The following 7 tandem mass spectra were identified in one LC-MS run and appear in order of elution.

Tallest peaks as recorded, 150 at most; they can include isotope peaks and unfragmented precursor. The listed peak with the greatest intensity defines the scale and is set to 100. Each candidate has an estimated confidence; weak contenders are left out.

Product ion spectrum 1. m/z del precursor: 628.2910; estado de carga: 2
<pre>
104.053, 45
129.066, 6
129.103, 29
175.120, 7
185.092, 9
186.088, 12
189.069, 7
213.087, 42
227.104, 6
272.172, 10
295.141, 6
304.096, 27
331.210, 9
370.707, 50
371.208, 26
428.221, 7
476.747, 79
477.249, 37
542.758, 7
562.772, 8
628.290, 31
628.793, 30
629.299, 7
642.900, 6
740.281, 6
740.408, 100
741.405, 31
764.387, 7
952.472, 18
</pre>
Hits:
  MGDPDPEKNPR (confidence 99%)
Modified residues: none | Calculated monoisotopic mass: 1254.5663 Da
Explained peaks:
- y1, 175.120
- y2, 272.172
- y6, 740.408
- y6²⁺, 370.707
- y7²⁺, 428.221
- y8²⁺, 476.747
- y10²⁺, 562.772
- b2, 189.069
- b3, 304.096
- p²⁺, 628.290
- internal-DP-CO, 185.092
- internal-DP, 213.087
- internal-PE, 227.104
- immonium M, 104.053
- y6²⁺ iso1, 371.208
- y8²⁺ iso1, 477.249
- p²⁺ iso1, 628.793
- p²⁺ iso2, 629.299
- y6 iso1, 741.405

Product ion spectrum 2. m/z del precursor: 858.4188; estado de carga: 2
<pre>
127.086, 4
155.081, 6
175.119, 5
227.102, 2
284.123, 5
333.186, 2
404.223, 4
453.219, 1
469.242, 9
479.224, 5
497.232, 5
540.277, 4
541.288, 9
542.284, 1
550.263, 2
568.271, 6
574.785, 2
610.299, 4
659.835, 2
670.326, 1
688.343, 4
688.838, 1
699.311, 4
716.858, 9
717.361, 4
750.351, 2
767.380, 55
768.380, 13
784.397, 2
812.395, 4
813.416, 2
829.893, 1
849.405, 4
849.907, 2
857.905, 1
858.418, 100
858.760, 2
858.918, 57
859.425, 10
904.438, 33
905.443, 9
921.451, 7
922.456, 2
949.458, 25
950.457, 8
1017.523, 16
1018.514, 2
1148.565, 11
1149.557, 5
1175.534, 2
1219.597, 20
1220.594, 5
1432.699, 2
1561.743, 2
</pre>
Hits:
  GPEGGVAMLHPEHAGTR (confidence 99%)
Modified residues: none | Calculated monoisotopic mass: 1714.8209 Da
Explained peaks:
- y1, 175.119
- y3, 333.186
- y4, 404.223
- y5, 541.288
- y6, 670.326
- y7, 767.380
- y8, 904.438
- y9, 1017.523
- y10, 1148.565
- y10²⁺, 574.785
- y11, 1219.597
- y11²⁺, 610.299
- y12²⁺, 659.835
- y13²⁺, 688.343
- y14, 1432.699
- y14²⁺, 716.858
- y15, 1561.743
- y16²⁺, 829.893
- b2, 155.081
- b3, 284.123
- b6, 497.232
- b7, 568.271
- b8, 699.311
- b9, 812.395
- b10, 949.458
- b12, 1175.534
- y7-NH3, 750.351
- b6-H2O, 479.224
- b7-H2O, 550.263
- a2, 127.086
- a6, 469.242
- a7, 540.277
- a9, 784.397
- p-H2O²⁺, 849.405
- p²⁺, 858.418
- internal-PE, 227.102
- y13²⁺ iso1, 688.838
- y14²⁺ iso1, 717.361
- y7 iso1, 768.380
- p-H2O²⁺ iso1, 849.907
- p²⁺ iso1, 858.918
- p²⁺ iso2, 859.425
- y8 iso1, 905.443
- b10 iso1, 950.457
- y11 iso1, 1220.594

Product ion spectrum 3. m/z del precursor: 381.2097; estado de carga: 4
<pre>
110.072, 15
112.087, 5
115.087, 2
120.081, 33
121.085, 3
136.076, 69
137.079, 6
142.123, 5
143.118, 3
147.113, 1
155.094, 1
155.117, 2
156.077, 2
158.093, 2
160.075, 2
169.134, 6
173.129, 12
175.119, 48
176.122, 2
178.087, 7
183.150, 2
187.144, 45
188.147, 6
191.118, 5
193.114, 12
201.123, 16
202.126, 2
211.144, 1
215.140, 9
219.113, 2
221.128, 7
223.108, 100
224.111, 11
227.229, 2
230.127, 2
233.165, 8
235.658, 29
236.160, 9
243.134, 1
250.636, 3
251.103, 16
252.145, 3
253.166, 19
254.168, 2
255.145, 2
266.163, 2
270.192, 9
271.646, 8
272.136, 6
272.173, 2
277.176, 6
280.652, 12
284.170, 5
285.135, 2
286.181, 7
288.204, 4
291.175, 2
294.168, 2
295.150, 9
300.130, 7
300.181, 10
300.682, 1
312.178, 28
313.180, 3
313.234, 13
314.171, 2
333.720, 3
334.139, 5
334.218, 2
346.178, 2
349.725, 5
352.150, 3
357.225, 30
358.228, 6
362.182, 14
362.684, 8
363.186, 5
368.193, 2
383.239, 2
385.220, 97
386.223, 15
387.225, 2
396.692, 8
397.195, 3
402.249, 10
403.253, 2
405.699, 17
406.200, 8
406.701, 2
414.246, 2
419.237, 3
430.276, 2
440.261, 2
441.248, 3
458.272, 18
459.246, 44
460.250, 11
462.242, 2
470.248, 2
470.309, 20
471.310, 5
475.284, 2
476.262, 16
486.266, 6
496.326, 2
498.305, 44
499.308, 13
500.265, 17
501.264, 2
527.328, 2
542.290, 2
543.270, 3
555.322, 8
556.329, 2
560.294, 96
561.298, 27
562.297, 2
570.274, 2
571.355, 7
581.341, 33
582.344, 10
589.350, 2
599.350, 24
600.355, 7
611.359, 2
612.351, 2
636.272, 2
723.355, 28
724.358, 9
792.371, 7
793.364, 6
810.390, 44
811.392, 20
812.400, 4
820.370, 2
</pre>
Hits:
  IRDITLSYTFHR (confidence 99%)
Modified residues: none | Calculated monoisotopic mass: 1520.8100 Da
Explained peaks:
- y1, 175.119
- y2, 312.178
- y3, 459.246
- y3²⁺, 230.127
- y4, 560.294
- y4²⁺, 280.652
- y5, 723.355
- y5²⁺, 362.182
- y6, 810.390
- y6²⁺, 405.699
- y7²⁺, 462.242
- y11³⁺, 470.248
- b2, 270.192
- b3, 385.220
- b3²⁺, 193.114
- b4, 498.305
- b5, 599.350
- b5²⁺, 300.181
- y1-NH3, 158.093
- y2-H2O, 294.168
- y2-NH3, 295.150
- y4-H2O, 542.290
- y4-NH3, 543.270
- y4-H2O²⁺, 271.646
- y4-NH3²⁺, 272.136
- y6-H2O, 792.371
- y6-NH3, 793.364
- y6-H2O²⁺, 396.692
- b2-NH3, 253.166
- b3-NH3, 368.193
- b5-H2O, 581.341
- b5-H2O²⁺, 291.175
- a3, 357.225
- a4, 470.309
- a5, 571.355
- internal-LS-CO, 173.129
- internal-IT-CO, 187.144
- internal-LS, 201.123
- internal-IT, 215.140
- internal-SY-CO, 223.108
- internal-SY, 251.103
- internal-FH, 285.135
- internal-SYT-H2O, 334.139
- internal-SYT, 352.150
- internal-RDIT, 486.266
- immonium H, 110.072
- immonium R-NH3, 112.087
- immonium F, 120.081
- immonium Y, 136.076
- immonium F iso1, 121.085
- immonium Y iso1, 137.079
- y1 iso1, 176.122
- internal-IT-CO iso1, 188.147
- internal-LS iso1, 202.126
- internal-SY-CO iso1, 224.111
- b2-NH3 iso1, 254.168
- b5²⁺ iso1, 300.682
- y2 iso1, 313.180
- a3 iso1, 358.228
- y5²⁺ iso1, 362.684
- y5²⁺ iso2, 363.186
- b3 iso1, 386.223
- b3 iso2, 387.225
- y6-H2O²⁺ iso1, 397.195
- y6²⁺ iso1, 406.200
- y6²⁺ iso2, 406.701
- y3 iso1, 460.250
- a4 iso1, 471.310
- b4 iso1, 499.308
- y4 iso1, 561.298
- y4 iso2, 562.297
- b5-H2O iso1, 582.344
- b5 iso1, 600.355
- y5 iso1, 724.358
- y6 iso1, 811.392
- y6 iso2, 812.400

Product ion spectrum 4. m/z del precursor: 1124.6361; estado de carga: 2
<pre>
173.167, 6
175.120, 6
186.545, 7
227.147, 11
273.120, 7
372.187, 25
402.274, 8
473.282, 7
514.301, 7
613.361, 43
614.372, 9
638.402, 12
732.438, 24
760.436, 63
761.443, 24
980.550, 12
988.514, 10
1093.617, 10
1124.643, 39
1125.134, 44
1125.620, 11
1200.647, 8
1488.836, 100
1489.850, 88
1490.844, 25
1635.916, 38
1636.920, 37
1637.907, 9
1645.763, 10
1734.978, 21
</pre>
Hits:
  KINSAVFPGLQGGPLMHVIAAK (confidence 90%)
Modified residues: none | Calculated monoisotopic mass: 2247.2562 Da
Explained peaks:
- y4, 402.274
- y6, 638.402
- y11, 1093.617
- y15, 1488.836
- y16, 1635.916
- y17, 1734.978
- b5, 514.301
- b6, 613.361
- b7, 760.436
- b19²⁺, 980.550
- a7, 732.438
- p²⁺, 1124.643
- internal-NSA, 273.120
- internal-NSAV, 372.187
- b7 iso1, 761.443
- y15 iso1, 1489.850
- y15 iso2, 1490.844
- y16 iso1, 1636.920

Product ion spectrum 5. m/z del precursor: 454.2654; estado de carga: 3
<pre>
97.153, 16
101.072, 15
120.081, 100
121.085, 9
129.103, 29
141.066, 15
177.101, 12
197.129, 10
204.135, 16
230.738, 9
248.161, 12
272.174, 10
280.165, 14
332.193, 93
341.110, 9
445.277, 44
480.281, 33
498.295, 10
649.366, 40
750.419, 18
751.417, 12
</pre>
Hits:
  TPVTVITGFLGAGK (confidence 90%)
Modified residues: none | Calculated monoisotopic mass: 1359.7762 Da
Explained peaks:
- y2, 204.135
- y4, 332.193
- y5, 445.277
- y7, 649.366
- y8, 750.419
- b5, 498.295
- y1-H2O, 129.103
- b3-H2O, 280.165
- b5-H2O, 480.281
- internal-PV, 197.129
- immonium F, 120.081
- immonium F iso1, 121.085
- y8 iso1, 751.417

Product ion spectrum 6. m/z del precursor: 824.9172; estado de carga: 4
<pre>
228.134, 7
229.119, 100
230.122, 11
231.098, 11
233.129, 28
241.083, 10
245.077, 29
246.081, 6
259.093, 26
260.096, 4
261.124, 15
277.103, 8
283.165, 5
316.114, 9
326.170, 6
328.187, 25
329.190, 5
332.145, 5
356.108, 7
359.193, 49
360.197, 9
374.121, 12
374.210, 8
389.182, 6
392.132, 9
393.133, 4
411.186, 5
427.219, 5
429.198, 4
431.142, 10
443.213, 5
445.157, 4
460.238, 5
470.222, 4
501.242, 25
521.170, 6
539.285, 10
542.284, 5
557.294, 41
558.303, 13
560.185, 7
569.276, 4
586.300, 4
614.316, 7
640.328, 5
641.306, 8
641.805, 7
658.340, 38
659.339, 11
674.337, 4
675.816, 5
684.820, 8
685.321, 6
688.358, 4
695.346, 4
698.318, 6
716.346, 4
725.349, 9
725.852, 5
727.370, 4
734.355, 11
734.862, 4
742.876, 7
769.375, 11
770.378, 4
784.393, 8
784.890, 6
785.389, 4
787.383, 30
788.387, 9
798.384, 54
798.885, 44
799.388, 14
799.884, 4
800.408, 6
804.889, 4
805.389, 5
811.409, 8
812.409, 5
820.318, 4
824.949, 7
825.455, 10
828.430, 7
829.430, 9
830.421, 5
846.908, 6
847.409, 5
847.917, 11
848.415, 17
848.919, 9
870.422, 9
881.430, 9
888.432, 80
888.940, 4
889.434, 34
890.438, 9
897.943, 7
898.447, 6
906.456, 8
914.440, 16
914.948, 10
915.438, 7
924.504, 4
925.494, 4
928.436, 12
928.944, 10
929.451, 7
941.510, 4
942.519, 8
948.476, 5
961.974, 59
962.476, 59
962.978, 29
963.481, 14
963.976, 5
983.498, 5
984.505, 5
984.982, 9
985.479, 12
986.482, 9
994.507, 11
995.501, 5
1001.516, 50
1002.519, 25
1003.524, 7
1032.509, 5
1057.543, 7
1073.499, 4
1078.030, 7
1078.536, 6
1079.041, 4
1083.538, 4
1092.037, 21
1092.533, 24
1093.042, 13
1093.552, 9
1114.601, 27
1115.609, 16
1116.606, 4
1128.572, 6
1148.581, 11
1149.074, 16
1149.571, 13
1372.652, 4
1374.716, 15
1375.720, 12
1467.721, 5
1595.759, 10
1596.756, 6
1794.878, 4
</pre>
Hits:
  DLVPDLTHFYAQHASVQPYLITETPTPDK (confidence 99%)
Modified residues: none | Calculated monoisotopic mass: 3295.6401 Da
Explained peaks:
- y3, 359.193
- y4, 460.238
- y5, 557.294
- y6, 658.340
- y7, 787.383
- y8, 888.432
- y9, 1001.516
- y10, 1114.601
- y12, 1374.716
- b2, 229.119
- b3, 328.187
- b13²⁺, 769.375
- b14²⁺, 804.889
- b15²⁺, 848.415
- b16, 1794.878
- b16²⁺, 897.943
- b17²⁺, 961.974
- b19²⁺, 1092.037
- b20²⁺, 1148.581
- y4-NH3, 443.213
- y5-H2O, 539.285
- y6-H2O, 640.328
- y8-H2O, 870.422
- y9-H2O, 983.498
- internal-TE, 231.098
- internal-PY-CO, 233.129
- internal-PY, 261.124
- internal-PDL, 326.170
- internal-TET, 332.145
- internal-PYL, 374.210
- internal-QPY, 389.182
- internal-PTPD, 411.186
- internal-PDLT, 427.219
- internal-TETP, 429.198
- b2 iso1, 230.122
- b3 iso1, 329.190
- y3 iso1, 360.197
- y6 iso1, 659.339
- y7 iso1, 788.387
- b14²⁺ iso1, 805.389
- b15²⁺ iso1, 848.919
- y8 iso1, 889.434
- y8 iso2, 890.438
- b16²⁺ iso1, 898.447
- b17²⁺ iso1, 962.476
- b17²⁺ iso2, 962.978
- b17²⁺ iso3, 963.481
- y9-H2O iso1, 984.505
- y9 iso1, 1002.519
- y9 iso2, 1003.524
- b19²⁺ iso1, 1092.533
- b19²⁺ iso2, 1093.042
- b19²⁺ iso3, 1093.552
- y10 iso1, 1115.609
- y10 iso2, 1116.606
- b20²⁺ iso1, 1149.074
- b20²⁺ iso2, 1149.571
- y12 iso1, 1375.720
Likely interfering peptide: GLGLNMELLDAEDEE, 2+, precursor 824.37. Ions: b3 228.134, y2 277.103, y3 392.132, y4 521.170, b6 586.300, y7 820.318, b8 828.430, b9 941.510

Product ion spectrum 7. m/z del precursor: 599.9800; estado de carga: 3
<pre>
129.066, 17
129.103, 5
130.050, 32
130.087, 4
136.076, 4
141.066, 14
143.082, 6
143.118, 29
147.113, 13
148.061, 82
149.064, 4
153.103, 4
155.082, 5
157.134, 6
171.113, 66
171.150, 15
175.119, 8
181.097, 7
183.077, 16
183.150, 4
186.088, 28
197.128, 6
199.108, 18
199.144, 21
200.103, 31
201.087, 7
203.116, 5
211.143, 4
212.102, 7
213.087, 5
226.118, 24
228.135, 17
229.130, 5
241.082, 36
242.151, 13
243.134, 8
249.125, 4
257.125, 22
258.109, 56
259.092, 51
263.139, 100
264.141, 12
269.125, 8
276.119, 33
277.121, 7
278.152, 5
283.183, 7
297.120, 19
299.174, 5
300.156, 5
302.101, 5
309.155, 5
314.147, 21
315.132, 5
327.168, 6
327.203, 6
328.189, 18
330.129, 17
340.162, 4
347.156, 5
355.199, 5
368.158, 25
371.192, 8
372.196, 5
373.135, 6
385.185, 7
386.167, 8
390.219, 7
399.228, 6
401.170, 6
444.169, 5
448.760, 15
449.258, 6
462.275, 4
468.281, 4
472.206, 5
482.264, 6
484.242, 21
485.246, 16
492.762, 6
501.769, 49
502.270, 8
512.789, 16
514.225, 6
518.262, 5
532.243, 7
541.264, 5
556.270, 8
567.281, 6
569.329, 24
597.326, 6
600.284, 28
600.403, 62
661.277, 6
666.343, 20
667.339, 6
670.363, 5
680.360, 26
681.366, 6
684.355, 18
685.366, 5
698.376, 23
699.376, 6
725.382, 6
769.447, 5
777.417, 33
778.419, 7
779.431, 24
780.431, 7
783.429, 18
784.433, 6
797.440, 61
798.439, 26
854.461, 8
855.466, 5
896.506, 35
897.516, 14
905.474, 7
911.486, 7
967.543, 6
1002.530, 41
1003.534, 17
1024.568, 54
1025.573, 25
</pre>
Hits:
  IPSGIETVVAGIEAGGAQE (confidence 99%)
Modified residues: none | Calculated monoisotopic mass: 1796.9156 Da
Explained peaks:
- y1, 148.061
- y2, 276.119
- y3, 347.156
- y6, 532.243
- y7, 661.277
- b2, 211.143
- b4, 355.199
- b5, 468.281
- b6, 597.326
- b7, 698.376
- b8, 797.440
- b9, 896.506
- b10, 967.543
- b11, 1024.568
- y1-H2O, 130.050
- y2-H2O, 258.109
- y2-NH3, 259.092
- y3-NH3, 330.129
- y4-H2O, 386.167
- y5-NH3, 444.169
- y6-H2O, 514.225
- b7-H2O, 680.360
- b8-H2O, 779.431
- a2, 183.150
- a4, 327.203
- a6, 569.329
- a8, 769.447
- internal-AGG, 186.088
- internal-VAG, 228.135
- internal-AGI, 242.151
- internal-GAQ, 257.125
- internal-GIE, 300.156
- internal-GGAQ, 314.147
- internal-EAGG, 315.132
- internal-AGIE, 371.192
- internal-PSGIE, 484.242
- y1 iso1, 149.064
- y2 iso1, 277.121
- b7-H2O iso1, 681.366
- b7 iso1, 699.376
- b8-H2O iso1, 780.431
- b8 iso1, 798.439
- b9 iso1, 897.516
- b11 iso1, 1025.573

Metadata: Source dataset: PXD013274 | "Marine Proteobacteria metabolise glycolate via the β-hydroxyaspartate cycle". Organism: Paracoccus denitrificans PD1222. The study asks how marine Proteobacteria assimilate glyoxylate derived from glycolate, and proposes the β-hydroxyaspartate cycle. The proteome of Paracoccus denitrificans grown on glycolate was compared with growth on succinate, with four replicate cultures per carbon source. Conditions of this sample: strain: PD1222; material: cells; time: mid-exponential phase; extract: SDS lysate, tryptic peptides (SP3). The protein sample was treated with trypsin for digestion. The instrument used was Q Exactive.